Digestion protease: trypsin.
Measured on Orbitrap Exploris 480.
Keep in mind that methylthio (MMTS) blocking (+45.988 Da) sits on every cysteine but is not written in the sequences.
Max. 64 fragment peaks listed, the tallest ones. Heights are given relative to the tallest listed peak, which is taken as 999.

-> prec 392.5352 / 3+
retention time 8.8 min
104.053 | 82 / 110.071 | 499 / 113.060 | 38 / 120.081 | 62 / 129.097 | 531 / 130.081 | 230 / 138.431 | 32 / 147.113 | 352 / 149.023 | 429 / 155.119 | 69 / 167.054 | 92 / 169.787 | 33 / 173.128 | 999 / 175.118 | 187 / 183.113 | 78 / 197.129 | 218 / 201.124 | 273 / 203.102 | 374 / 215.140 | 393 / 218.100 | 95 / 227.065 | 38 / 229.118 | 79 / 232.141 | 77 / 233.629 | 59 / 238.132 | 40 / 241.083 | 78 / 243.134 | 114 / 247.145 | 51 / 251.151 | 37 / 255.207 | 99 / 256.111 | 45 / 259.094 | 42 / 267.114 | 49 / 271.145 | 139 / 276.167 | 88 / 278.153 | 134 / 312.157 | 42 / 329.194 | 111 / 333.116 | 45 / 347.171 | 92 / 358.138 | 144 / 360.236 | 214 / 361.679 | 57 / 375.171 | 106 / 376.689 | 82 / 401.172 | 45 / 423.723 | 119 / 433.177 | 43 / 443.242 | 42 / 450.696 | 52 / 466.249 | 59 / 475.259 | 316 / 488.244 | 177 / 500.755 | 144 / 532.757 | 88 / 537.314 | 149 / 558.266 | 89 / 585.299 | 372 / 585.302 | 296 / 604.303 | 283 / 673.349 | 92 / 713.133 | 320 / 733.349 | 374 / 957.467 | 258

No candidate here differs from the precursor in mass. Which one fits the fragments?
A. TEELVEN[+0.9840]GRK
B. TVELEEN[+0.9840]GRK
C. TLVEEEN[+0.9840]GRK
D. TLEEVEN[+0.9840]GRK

Answer: B (TVELEEN[+0.9840]GRK). Counting the matched b and y ions gives 5 for A, 10 for B, 8 for C and 6 for D.

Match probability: 99%
Peak identities:
* 147.113 = y1
* 360.236 = y3
* 475.259 = y4
* 238.132 = y4^2
* 604.303 = y5
* 733.349 = y6
* 423.723 = y7^2
* 488.244 = y8^2
* 201.124 = b2
* 443.242 = b4
* 957.467 = y8-H2O
* 183.113 = b2-H2O
* 312.157 = b3-H2O
* 173.128 = a2